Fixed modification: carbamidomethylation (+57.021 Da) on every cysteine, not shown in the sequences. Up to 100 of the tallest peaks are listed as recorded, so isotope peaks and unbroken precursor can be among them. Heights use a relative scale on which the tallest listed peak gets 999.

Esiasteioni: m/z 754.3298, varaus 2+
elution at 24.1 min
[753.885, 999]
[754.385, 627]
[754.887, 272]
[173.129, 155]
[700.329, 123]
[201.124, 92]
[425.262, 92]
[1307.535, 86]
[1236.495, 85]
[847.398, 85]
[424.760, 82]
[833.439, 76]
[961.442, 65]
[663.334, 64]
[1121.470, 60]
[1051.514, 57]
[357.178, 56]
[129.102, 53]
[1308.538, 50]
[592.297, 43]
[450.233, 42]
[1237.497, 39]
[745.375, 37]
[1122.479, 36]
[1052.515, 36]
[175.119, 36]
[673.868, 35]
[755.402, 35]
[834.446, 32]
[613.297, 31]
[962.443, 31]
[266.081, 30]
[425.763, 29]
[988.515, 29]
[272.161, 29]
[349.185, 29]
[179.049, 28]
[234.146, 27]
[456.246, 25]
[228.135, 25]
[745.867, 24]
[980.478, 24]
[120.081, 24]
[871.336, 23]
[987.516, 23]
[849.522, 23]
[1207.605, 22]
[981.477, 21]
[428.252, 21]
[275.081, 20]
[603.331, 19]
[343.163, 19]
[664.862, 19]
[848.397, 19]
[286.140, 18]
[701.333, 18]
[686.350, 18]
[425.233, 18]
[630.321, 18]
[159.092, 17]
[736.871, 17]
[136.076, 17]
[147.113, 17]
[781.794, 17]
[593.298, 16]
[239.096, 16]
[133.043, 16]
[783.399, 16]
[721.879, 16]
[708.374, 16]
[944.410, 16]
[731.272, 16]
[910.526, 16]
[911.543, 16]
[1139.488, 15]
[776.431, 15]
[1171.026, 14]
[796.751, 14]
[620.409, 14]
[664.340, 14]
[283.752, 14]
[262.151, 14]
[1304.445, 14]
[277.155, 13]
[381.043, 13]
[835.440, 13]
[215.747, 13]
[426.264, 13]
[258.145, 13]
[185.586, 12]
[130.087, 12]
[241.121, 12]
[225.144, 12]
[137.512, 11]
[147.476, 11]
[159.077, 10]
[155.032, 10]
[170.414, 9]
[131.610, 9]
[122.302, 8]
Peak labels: y1 = 175.119 | y2 = 262.151 | y3 = 349.185 | y4 = 450.233 | y5 = 613.297 | y6 = 700.329 | y7 = 847.398 | y8 = 961.442 | y9 = 1121.470 | y10 = 1236.495 | y11 = 1307.535 | b2 = 201.124 | b3 = 272.161 | y8-NH3 = 944.410 | a2 = 173.129 | imm(F) = 120.081 | imm(C(cam)) = 133.043 | imm(Y) = 136.076 | y6 isotope = 701.333 | y7 isotope = 848.397 | y8 isotope = 962.443 | y9 isotope = 1122.479 | y10 isotope = 1237.497 | y11 isotope = 1308.538
Best candidate: SLADCNFSYTSSR, very high, 99%
Chemical formula: C62H94N18O24S
Monoisotopic mass: 1506.6409 Da
Precursor error: +2.7 ppm
Protein match: Rapamycin-insensitive companion of mTOR (RICTOR, Q6R327)

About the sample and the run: organism=Homo sapiens. The sample: strain: HEK293T; material: cells, anti-FLAG immunoprecipitate (SETD5 gel band); genotype: Flag-SETD5 and OGT overexpression; treatment: Thiamet-G (OGA inhibitor); extract: anti-FLAG immunoprecipitation, in-gel tryptic digest. Digestion enzyme: trypsin. For these measurements the instrument was Orbitrap Fusion Lumos and fragmentation was done by HCD.